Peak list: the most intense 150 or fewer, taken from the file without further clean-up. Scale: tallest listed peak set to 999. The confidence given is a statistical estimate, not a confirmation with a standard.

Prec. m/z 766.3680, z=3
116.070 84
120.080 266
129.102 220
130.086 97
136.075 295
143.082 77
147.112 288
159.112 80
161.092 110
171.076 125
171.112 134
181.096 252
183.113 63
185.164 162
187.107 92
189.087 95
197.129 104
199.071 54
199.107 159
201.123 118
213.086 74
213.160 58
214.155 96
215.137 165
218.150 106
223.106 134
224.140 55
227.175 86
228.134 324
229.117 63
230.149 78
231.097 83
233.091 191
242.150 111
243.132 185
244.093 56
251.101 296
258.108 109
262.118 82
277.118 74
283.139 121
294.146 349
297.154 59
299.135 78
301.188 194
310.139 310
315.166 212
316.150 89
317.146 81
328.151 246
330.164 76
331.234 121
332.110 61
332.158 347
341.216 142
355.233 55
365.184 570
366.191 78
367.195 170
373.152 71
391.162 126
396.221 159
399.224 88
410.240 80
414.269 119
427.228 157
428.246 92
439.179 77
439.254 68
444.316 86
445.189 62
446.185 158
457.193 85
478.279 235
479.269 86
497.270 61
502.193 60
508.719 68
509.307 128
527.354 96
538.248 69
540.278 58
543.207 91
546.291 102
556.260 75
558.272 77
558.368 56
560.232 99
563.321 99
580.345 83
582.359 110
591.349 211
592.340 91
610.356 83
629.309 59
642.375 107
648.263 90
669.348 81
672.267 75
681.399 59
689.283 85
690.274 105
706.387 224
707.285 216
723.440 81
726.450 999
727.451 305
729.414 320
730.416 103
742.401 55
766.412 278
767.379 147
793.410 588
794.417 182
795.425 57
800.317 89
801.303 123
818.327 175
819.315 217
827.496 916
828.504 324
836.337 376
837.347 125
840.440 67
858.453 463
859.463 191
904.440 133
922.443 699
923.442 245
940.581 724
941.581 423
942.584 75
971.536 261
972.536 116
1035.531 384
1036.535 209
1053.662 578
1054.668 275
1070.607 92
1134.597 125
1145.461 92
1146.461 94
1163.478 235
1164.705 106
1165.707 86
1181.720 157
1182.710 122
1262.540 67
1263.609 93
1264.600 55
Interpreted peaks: 120.08 (immonium F), 129.10 (y_1-H2O+), 130.09 (y_1-NH3+), 147.11 (y_1+), 161.09 (a_2+), 171.08 (b_2-H2O+), 189.09 (b_2+), 230.15 (y_2-CH4SO+), 277.12 (y_2-NH3+), 294.15 (y_2+), 299.14 (b_3-H2O+), 301.19 (y_3-CH4SO+), 310.14 (internal-EPT-H2O), 316.15 (internal-SDL), 317.15 (b_3+), 328.15 (internal-EPT), 330.16 (internal-TEV), 332.11 (internal-ESD), 365.18 (y_3+), 366.19 (y_3+ isotope), 373.15 (internal-ENF-H2O), 391.16 (internal-ENF), 414.27 (y_4-CH4SO+), 445.19 (internal-IESD), 446.19 (b_4+), 457.19 (internal-EPTE), 527.35 (y_5-CH4SO+), 543.21 (b_5-NH3+), 560.23 (b_5+), 591.35 (y_5+), 642.38 (y_6-CH4SO+), 689.28 (b_6-H2O+), 690.27 (b_6-NH3+), 706.39 (y_6+), 707.29 (b_6+), 729.41 (y_7-CH4SO+), 730.42 (y_7-CH4SO+ isotope), 793.41 (y_7+), 794.42 (y_7+ isotope), 795.43 (y_7+ 2nd isotope), 818.33 (b_7-H2O+), 819.32 (b_7-NH3+), 836.34 (b_7+), 837.35 (b_7+ isotope), 858.45 (y_8-CH4SO+), 859.46 (y_8-CH4SO+ isotope), 904.44 (y_8-H2O+), 922.44 (y_8+), 923.44 (y_8+ isotope), 971.54 (y_9-CH4SO+), 972.54 (y_9-CH4SO+ isotope), 1035.53 (y_9+), 1036.54 (y_9+ isotope), 1070.61 (y_10-CH4SO+), 1134.60 (y_10+), 1145.46 (b_10-H2O+), 1146.46 (b_10-NH3+), 1163.48 (b_10+), 1262.54 (b_11+)
Likeliest peptide: STQENFEPTEVIESDLLAM[Oxidation]K (99%)
Mods: oxidation on M19
Mass error: +1.8 ppm
Explained intensity: 44%
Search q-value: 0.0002
Neutral mass: 2296.082 Da
Looks chimeric with: YSVQLLTPANLLAK/2 at m/z 765.95, with 218.15 (y_2+), 251.10 (b_2+), 331.23 (y_3+), 444.32 (y_4+), 726.45 (y_7+), 827.50 (y_8+), 940.58 (y_9+), 1053.66 (y_10+), 1181.72 (y_11+)

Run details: Proteolysis was carried out with trypsin. Peptides were fragmented with HCD and the spectra were recorded on Orbitrap Exploris 480.